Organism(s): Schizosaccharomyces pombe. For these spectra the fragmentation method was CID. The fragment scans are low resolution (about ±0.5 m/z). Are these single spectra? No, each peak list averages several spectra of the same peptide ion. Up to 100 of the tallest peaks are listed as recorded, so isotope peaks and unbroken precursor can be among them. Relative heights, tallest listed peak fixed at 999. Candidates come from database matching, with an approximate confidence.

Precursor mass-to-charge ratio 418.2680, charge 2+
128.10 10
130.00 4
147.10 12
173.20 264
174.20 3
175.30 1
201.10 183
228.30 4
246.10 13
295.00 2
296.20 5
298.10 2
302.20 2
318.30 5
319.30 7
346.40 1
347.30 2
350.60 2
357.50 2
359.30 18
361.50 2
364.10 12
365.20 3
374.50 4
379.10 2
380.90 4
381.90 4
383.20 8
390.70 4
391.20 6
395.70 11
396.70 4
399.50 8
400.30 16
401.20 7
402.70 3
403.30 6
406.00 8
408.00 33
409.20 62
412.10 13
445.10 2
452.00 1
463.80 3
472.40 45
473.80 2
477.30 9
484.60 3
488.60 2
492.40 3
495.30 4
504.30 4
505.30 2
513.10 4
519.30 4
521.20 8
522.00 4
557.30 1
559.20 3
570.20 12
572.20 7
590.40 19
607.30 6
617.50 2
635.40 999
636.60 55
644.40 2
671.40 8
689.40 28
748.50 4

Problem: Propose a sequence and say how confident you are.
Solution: SLYLLVK
Estimated probability: 0.99

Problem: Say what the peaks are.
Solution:
- 635.40: y5
- 173.20: a2
- 201.10: b2
- 409.20: prec-H2O++
- 636.60: y5 13C
- 472.40: y4
- 689.40: b6

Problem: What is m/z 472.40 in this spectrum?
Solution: The peak at m/z 472.40 is the ion y4, which here means the last 4 residues (LLVK), charge 1+.